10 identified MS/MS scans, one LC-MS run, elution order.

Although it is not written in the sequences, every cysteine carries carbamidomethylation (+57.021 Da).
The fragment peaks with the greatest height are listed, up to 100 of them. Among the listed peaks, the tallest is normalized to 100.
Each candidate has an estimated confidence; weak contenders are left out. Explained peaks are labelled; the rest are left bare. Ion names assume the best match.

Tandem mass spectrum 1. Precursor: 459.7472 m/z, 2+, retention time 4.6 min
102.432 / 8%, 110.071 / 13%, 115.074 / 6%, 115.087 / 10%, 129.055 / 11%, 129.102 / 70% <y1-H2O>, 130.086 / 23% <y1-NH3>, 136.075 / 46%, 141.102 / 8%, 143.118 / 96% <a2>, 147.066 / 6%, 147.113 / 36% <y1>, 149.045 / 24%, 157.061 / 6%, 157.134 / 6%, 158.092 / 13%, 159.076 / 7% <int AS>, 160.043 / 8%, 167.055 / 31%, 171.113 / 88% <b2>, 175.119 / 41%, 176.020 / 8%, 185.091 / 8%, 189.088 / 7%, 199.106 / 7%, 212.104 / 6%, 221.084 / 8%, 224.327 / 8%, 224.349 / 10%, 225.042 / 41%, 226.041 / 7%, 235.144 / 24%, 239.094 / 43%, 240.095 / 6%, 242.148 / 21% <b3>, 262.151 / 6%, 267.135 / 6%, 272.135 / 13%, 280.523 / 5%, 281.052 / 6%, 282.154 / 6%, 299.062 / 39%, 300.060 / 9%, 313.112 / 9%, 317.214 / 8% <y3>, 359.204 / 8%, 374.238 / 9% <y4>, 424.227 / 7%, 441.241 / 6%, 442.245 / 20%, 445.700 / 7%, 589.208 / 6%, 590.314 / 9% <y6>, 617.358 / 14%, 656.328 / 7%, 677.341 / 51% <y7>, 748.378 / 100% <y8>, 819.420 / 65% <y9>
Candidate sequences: {"VAASESGGLK": 0.95}
Chemical formula: C38H67N11O15 | Share of listed intensity explained: 50% | Cleavages seen: 7 of 9 | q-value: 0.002 | Species: Dictyostelium discoideum | Neutral mass: 917.480 Da | Stretches of unproven order: E5-S6, G8-L9

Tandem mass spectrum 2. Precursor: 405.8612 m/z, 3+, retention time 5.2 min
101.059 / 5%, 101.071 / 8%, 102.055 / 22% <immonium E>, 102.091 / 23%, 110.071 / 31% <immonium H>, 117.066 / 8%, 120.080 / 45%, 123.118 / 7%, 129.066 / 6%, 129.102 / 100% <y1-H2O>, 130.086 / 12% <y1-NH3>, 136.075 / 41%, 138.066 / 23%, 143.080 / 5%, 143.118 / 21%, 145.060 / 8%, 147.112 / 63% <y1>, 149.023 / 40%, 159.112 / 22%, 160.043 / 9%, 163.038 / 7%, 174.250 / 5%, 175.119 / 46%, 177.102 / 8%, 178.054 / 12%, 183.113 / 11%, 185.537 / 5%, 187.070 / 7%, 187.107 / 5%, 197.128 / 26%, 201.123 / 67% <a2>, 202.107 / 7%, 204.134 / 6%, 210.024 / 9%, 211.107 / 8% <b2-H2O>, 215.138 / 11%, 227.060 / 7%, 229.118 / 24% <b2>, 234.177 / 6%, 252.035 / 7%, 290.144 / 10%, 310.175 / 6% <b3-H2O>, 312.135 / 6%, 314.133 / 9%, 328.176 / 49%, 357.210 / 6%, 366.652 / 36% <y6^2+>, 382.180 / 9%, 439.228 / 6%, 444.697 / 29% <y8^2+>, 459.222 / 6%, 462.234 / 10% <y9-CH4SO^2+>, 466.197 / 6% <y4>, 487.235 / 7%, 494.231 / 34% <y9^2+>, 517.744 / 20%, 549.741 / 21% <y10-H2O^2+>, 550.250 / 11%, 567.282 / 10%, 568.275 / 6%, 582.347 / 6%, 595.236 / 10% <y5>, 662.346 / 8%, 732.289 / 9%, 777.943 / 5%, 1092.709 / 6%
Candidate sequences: {"VEVGVHEGM(ox)DK": 0.90}
Chemical formula: C50H82N14O19S | Share of listed intensity explained: 43% | Cleavages seen: 6 of 10 | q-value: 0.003 | Species: Dictyostelium discoideum | Neutral mass: 1214.562 Da | Stretches of unproven order: V1-E2, G4-V5, G8-D10

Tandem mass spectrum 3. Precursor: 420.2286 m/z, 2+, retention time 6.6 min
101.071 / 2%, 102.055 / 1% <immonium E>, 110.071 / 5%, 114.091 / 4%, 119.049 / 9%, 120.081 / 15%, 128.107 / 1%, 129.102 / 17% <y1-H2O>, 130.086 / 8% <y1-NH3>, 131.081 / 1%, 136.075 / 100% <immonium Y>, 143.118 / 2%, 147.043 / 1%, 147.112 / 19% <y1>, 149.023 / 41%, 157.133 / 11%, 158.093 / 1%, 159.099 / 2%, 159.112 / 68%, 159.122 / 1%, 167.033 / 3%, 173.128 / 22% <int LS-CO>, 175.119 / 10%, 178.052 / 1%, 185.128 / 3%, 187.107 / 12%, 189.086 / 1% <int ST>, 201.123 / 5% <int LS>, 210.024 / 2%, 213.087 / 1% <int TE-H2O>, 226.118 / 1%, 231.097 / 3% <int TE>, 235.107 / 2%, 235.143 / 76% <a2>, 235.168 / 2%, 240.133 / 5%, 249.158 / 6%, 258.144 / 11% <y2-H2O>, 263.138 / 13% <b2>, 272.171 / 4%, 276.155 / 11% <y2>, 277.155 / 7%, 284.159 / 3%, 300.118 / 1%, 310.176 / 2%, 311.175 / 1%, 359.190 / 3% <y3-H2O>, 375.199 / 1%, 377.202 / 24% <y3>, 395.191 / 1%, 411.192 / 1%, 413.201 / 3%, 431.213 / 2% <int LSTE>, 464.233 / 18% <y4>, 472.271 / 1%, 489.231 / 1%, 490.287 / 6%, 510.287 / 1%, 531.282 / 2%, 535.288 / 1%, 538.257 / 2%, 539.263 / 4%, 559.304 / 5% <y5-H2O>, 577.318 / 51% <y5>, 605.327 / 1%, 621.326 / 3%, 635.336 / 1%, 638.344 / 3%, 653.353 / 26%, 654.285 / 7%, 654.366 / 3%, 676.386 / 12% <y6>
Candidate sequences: {"YVLSTEK": 0.95}
Chemical formula: C38H62N8O13 | Share of listed intensity explained: 57% | Cleavages seen: 6 of 6 | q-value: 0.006 | Species: Dictyostelium discoideum | Neutral mass: 838.443 Da | Stretches of unproven order: none

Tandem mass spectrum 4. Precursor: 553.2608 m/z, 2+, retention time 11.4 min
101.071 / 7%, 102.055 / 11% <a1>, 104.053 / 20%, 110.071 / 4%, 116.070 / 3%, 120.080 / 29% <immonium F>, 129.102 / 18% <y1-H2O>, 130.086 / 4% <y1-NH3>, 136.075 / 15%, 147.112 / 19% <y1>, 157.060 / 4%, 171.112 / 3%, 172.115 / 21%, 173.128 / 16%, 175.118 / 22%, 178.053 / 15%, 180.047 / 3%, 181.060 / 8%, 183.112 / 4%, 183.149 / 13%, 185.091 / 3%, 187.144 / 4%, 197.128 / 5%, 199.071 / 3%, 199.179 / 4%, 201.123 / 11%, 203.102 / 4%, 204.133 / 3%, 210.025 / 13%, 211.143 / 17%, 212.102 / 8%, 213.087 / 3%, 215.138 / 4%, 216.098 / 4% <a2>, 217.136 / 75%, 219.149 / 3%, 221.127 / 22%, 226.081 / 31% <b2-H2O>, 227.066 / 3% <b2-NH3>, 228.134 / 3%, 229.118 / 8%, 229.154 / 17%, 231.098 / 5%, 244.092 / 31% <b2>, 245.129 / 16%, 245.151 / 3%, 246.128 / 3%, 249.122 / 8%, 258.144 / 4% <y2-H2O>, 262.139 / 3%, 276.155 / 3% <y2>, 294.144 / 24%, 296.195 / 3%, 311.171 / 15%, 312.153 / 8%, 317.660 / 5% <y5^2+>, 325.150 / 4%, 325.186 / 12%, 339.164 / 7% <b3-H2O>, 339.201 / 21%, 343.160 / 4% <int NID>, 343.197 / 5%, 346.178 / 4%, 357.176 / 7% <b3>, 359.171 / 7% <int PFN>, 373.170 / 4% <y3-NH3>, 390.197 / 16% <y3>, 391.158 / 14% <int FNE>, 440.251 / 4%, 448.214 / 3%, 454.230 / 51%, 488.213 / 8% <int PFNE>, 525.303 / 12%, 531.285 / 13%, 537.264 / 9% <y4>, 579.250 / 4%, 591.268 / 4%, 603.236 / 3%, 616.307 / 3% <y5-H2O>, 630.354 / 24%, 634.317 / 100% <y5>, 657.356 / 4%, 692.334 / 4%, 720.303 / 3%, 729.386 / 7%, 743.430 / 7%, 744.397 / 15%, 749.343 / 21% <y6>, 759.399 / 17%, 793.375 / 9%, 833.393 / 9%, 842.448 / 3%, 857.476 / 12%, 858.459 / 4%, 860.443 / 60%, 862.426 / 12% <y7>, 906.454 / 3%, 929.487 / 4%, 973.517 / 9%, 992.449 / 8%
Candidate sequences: {"ENIDPFNEK": 0.99}
Chemical formula: C48H72N12O18 | Share of listed intensity explained: 32% | Cleavages seen: 7 of 8 | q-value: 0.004 | Species: Dictyostelium discoideum | Neutral mass: 1104.507 Da | Stretches of unproven order: E1-N2

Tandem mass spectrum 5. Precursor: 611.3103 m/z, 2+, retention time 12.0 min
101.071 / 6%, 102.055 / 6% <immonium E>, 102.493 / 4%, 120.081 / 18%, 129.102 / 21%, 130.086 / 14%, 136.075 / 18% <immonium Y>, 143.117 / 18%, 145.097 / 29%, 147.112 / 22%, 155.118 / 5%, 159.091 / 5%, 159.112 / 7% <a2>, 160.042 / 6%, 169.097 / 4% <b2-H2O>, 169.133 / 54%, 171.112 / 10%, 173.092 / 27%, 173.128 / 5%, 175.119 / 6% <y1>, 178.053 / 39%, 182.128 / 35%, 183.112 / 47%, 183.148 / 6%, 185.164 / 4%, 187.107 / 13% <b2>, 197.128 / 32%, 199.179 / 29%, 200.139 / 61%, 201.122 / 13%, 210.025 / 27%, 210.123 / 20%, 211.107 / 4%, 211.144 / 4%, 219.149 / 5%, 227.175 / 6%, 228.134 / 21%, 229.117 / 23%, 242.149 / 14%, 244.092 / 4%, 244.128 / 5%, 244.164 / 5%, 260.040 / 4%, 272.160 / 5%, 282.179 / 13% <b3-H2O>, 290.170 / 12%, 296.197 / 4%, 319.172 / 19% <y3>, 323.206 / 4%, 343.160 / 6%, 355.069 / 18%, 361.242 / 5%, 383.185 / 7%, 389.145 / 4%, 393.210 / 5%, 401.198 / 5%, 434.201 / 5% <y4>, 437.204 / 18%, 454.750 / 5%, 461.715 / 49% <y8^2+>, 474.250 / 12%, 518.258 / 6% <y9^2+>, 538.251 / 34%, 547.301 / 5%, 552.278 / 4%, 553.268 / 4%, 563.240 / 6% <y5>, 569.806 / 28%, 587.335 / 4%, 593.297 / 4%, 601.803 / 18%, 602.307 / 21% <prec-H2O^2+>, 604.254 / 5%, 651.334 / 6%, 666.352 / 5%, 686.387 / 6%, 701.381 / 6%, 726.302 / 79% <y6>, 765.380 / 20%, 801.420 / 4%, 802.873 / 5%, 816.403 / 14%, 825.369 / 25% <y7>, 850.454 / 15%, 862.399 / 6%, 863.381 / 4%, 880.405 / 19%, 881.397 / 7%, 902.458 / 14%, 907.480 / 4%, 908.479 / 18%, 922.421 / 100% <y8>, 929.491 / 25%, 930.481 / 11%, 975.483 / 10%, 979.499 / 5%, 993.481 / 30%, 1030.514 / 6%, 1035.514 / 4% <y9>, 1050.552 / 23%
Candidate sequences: {"VSLPVYEDSGR": 0.99}
Chemical formula: C53H84N14O19 | Share of listed intensity explained: 25% | Cleavages seen: 8 of 10 | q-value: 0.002 | Species: Dictyostelium discoideum | Neutral mass: 1220.606 Da | Stretches of unproven order: V1-S2, S9-G10

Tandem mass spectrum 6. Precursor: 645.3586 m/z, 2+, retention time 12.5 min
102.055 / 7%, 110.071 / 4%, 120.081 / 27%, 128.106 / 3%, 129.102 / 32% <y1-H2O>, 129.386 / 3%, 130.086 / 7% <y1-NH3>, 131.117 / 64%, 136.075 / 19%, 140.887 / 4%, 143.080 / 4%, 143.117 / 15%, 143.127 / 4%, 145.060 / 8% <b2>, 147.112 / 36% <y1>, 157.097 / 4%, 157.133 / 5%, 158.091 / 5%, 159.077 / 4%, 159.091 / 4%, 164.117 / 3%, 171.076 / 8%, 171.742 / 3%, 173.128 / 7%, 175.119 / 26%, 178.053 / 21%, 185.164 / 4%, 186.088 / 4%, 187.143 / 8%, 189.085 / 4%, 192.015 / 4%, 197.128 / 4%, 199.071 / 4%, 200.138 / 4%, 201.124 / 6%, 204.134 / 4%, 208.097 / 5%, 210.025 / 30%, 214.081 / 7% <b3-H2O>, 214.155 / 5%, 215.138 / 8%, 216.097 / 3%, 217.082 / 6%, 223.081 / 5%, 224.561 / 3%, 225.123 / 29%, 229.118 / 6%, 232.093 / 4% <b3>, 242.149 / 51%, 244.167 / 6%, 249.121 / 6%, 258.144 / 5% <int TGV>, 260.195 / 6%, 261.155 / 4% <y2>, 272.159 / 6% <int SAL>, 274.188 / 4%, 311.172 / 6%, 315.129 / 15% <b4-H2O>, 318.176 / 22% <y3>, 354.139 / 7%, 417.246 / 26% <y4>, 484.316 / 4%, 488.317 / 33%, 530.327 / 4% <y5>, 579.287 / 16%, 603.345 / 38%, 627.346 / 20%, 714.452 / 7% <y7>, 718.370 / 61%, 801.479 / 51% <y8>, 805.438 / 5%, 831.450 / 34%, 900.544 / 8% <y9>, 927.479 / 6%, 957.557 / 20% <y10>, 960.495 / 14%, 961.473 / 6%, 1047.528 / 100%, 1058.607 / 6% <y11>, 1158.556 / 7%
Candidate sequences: {"SGSTGVSALLVGNK": 0.99}
Chemical formula: C54H96N16O20 | Share of listed intensity explained: 25% | Cleavages seen: 11 of 13 | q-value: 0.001 | Species: Dictyostelium discoideum | Neutral mass: 1288.703 Da | Stretches of unproven order: S1-G2, A8-L9
Apparently also in the isolation window: LQSELDDLTVR (2+, m/z 644.84): y1 at 175.119, b2 at 242.149, y2 at 274.188, y4 at 488.317, y5 at 603.345, y6 at 718.370, y7 at 831.450, y8 at 960.495, y9 at 1047.528

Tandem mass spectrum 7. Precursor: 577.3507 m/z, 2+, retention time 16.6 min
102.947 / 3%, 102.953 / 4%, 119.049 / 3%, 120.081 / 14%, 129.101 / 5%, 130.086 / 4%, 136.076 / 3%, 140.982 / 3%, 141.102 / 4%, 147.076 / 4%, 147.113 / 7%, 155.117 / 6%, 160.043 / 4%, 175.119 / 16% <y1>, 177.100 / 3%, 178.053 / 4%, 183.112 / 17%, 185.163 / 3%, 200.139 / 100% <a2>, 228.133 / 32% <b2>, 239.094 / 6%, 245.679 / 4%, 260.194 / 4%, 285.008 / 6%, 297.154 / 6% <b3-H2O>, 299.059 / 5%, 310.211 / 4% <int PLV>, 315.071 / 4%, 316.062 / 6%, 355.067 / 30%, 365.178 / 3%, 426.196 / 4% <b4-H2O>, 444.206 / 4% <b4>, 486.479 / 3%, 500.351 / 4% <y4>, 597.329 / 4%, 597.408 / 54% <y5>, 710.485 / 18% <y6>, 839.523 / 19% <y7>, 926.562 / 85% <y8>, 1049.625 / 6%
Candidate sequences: {"NLSEIPLVIR": 0.98}
Chemical formula: C52H92N14O15 | Share of listed intensity explained: 66% | Cleavages seen: 6 of 9 | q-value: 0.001 | Species: Dictyostelium discoideum | Neutral mass: 1152.687 Da | Stretches of unproven order: N1-L2, L7-I9

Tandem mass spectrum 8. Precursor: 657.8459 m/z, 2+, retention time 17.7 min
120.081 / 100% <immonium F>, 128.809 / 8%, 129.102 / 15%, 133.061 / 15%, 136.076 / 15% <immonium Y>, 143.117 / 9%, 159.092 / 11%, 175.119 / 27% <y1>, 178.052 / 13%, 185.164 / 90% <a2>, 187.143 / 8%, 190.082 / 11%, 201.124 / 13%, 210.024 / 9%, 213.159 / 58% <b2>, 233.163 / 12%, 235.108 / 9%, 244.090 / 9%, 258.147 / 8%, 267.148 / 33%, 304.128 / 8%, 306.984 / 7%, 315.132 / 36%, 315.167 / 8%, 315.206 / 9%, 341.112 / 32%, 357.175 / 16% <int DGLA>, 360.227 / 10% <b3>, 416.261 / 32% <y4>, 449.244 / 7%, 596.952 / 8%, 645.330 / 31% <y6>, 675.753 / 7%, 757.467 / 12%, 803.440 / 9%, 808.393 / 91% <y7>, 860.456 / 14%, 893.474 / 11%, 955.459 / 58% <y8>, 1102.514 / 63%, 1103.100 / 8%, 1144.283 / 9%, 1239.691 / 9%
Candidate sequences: {"VLFFYNDGLAR": 0.98}
Chemical formula: C63H91N15O16 | Share of listed intensity explained: 55% | Cleavages seen: 6 of 10 | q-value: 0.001 | Species: Dictyostelium discoideum | Neutral mass: 1313.677 Da | Stretches of unproven order: V1-L2, N6-D7, G8-A10

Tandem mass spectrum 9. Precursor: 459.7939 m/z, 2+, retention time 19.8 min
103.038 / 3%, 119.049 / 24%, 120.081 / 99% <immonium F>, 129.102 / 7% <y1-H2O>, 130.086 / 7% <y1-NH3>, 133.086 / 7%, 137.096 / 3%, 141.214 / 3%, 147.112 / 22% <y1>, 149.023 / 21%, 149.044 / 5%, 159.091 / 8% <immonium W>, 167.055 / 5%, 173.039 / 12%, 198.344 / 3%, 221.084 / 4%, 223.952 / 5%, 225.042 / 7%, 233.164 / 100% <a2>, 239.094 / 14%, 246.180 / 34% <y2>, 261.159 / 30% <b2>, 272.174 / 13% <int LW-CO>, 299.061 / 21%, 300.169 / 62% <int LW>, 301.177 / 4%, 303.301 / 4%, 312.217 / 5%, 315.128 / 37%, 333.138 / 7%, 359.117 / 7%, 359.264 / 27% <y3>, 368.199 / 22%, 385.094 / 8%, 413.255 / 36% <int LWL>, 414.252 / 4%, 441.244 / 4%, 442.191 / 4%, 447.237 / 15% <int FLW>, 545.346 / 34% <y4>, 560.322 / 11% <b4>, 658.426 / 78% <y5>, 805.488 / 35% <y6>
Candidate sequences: {"LFLWLVK": 0.98}
Chemical formula: C49H75N9O8 | Share of listed intensity explained: 72% | Cleavages seen: 6 of 6 | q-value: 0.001 | Species: Dictyostelium discoideum | Neutral mass: 917.573 Da | Stretches of unproven order: none

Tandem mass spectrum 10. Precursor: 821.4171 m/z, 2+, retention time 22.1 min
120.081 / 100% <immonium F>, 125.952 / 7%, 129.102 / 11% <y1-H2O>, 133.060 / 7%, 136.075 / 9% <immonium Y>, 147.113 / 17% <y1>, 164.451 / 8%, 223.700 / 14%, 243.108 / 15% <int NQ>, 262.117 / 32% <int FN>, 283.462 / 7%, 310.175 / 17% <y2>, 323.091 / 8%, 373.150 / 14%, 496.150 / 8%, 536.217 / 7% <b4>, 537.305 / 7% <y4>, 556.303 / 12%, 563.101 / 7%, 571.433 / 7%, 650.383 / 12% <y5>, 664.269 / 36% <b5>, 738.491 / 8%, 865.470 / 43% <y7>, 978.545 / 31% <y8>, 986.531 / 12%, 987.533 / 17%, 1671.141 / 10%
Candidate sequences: {"(pyro)-QYFNQLSQLNLYK": 0.98}
Chemical formula: C77H112N18O22 | Share of listed intensity explained: 70% | Cleavages seen: 7 of 12 | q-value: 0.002 | Species: Dictyostelium discoideum | Neutral mass: 1640.820 Da | Stretches of unproven order: Q1-N4, S7-Q8, N10-L11

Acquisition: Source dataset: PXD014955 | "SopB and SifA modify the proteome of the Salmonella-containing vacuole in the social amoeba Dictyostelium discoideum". Organisms in this study: Dictyostelium discoideum and Salmonella enterica subsp. enterica serovar Typhimurium str. 14028S. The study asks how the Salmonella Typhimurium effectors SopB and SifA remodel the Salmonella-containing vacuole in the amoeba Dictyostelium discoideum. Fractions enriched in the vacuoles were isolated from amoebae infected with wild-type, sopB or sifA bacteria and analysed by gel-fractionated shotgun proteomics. Vacuole-enriched fractions run on NuPAGE 4-12% gel, each lane cut into 10 slices, reduced, alkylated, in-gel trypsin digestion, C18 desalting; nano-LC (EASY-nLC 1000, 15 cm C18, 30 min gradient) on Q Exactive Plus, DDA top-10 HCD. The digestion used trypsin. Fragmentation type: HCD.